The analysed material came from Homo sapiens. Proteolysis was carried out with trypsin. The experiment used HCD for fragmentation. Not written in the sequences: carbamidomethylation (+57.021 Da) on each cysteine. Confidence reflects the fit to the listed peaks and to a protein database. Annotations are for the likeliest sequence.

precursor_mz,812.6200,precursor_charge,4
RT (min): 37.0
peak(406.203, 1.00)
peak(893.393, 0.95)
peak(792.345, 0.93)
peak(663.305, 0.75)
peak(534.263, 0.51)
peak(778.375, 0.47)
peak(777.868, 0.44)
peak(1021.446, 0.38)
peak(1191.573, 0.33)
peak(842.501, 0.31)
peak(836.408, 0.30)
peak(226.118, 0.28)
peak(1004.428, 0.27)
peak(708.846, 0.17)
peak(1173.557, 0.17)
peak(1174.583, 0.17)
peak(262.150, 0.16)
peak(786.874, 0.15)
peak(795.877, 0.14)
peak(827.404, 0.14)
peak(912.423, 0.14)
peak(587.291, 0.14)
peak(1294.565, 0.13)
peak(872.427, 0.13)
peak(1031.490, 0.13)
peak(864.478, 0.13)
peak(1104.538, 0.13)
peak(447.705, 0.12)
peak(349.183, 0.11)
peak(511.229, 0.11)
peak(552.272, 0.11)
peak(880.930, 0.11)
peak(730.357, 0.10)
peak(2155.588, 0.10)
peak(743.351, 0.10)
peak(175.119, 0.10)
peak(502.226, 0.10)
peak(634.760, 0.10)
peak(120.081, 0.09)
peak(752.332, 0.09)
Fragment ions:
m/z 175.12: y1
m/z 262.15: y2
m/z 349.18: y3
m/z 406.20: y4
m/z 534.26: y5
m/z 663.31: y6
m/z 792.35: y7
m/z 893.39: y8
m/z 1021.45: y9
m/z 511.23: y9²⁺
m/z 1294.57: y12
m/z 912.42: b9
m/z 1004.43: y9-NH3
m/z 502.23: y9-H2O²⁺
m/z 447.71: b9-H2O²⁺
m/z 1104.54: b11-H2O
m/z 1191.57: b12-H2O
m/z 120.08: Imm-F
ID: AAFTTPDHAPLSPQ[Deamidated]SSVASSGSEQTEEQGSSR [70%]; alternatively AAFTTPDHAPLSPQSSVASSGSEQTEEQGSSR at M+1 [15%]
A deamidated peptide is hard to tell from a heavier isotope of the unmodified one.
Observed mass: 3246.451 Da